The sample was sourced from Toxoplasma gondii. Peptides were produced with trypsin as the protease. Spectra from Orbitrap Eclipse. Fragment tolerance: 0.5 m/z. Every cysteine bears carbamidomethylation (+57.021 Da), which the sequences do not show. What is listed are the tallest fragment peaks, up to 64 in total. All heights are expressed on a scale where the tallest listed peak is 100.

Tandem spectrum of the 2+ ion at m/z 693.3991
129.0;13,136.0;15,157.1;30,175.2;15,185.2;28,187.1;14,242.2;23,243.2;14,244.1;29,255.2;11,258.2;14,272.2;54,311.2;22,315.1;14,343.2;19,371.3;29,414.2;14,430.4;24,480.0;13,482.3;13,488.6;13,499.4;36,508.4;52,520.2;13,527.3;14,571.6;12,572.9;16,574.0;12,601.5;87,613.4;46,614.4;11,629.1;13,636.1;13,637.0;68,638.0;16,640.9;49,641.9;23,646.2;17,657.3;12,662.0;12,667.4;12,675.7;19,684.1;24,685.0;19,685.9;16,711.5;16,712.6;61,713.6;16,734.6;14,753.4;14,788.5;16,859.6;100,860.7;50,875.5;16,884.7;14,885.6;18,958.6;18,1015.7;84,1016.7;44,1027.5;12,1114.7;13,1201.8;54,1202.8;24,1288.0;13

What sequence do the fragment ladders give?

The precursor has m/z 693.3991 and charge 2+, which gives a neutral mass of 1384.784 Da.

y series, read from the C-terminus, beginning at water plus a proton (19.018):
y1 175.2: +156.2 = R
y2 272.2: +97.0 = P
y4 499.4: +227.2 = tentatively A + R, or K/Q + V, or L/I + N, order unknown
y5 613.4: +114.0 = N
y6 712.6: +99.2 = V
y7 859.6: +147.0 = F
y8 958.6: +99.0 = V
y9 1015.7: +57.1 = G
y? 1201.8: +186.1 = tentatively W, or A + D, or E + G, or S + V, order unknown
Difference between MH+ and the last y ion: 184.0 = tentatively A + L/I, or P + S, order unknown

We read the b series from the N-terminus, starting from a proton (1.007):
b2 185.2: +184.2 = tentatively A + L/I, or P + S, order unknown
b3 242.2: +57.0 = G
b? 527.3: +285.1 = tentatively E + R, or V + W, order unknown
b? 1114.7: +587.4 = an open gap
From the last b ion to the whole peptide (MH+, less water): 253.1 = tentatively P + R, order unknown

From b 242.2, y 1015.7 and the neutral mass: 128.9 = E

From these steps alone: [184.2 Da]GEGVFVN[227.2 Da]PR.

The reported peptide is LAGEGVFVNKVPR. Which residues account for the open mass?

184.2: LA, 184.121 by calculation
227.2: KV, 227.163 by calculation
Peptide mass: 1384.783 Da (calculated).

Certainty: confident
Peak assignments: 175.2 [y1+]; 272.2 [y2+]; 499.4 [y4+]; 613.4 [y5+]; 712.6 [y6+]; 859.6 [y7+]; 430.4 [y7++]; 958.6 [y8+]; 480.0 [y8++]; 1015.7 [y9+]; 572.9 [y10++]; 1201.8 [y11+]; 601.5 [y11++]; 637.0 [y12++]; 185.2 [b2+]; 242.2 [b3+]; 527.3 [b6+]; 1114.7 [b11+]; 255.2 [y2-NH3+]; 482.3 [y4-NH3+]; 343.2 [a4+]; 157.1 [a2+ or y1-H2O+]; 371.3 [y3+ or b4+]; 508.4 [y9++ or b10++]; 614.4 [y5+ isotope]; 713.6 [y6+ isotope]; 860.7 [y7+ isotope]; 1016.7 [y9+ isotope]; 1202.8 [y11+ isotope]